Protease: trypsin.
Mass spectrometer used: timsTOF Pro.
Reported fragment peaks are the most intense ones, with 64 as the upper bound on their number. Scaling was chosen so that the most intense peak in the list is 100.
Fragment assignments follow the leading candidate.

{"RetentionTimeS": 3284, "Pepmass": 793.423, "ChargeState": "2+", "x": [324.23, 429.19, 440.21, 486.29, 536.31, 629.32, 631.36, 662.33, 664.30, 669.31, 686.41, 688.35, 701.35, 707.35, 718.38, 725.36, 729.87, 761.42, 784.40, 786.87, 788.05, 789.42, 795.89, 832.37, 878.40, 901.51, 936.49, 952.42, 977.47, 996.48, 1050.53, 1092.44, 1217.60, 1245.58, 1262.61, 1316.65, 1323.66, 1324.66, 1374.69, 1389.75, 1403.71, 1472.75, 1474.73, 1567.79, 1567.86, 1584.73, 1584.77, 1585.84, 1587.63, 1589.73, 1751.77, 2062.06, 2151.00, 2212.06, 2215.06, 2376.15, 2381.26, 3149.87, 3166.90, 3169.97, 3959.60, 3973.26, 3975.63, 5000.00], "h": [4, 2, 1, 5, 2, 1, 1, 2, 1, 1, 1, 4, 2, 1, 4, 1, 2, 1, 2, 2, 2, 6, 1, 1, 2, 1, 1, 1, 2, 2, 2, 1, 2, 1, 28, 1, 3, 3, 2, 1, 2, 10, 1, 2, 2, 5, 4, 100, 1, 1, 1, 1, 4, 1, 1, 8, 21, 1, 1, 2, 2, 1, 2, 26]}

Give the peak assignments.
y5 at 631.36, y6 +S at 718.38, y7 +A at 789.42, y8 +F at 936.49, y9 +N at 1050.53, y11 +PD at 1262.61, y12^2 +L at 688.35, y13 +P at 1472.75, b3 +IPL at 324.23, b5 +PD at 536.31, y6-17 at 701.35, y11-17 at 1245.58, parent at 1585.84, int. LPDN at 440.21

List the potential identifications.
IPLPDNFASTQQVR
Estimated confidence: 99%

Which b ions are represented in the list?
b3 and b5.

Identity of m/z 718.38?
At m/z 718.38 the ion is y6, which denotes the last 6 residues (STQQVR), charge 1+.

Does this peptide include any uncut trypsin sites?
No missed cleavages.

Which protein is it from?
Receptor protein-tyrosine kinase (EDS130_LOCUS14805, A0A814CUA0, Adineta ricciae), residues 914 to 927 (other genes whose proteins hold it: 1).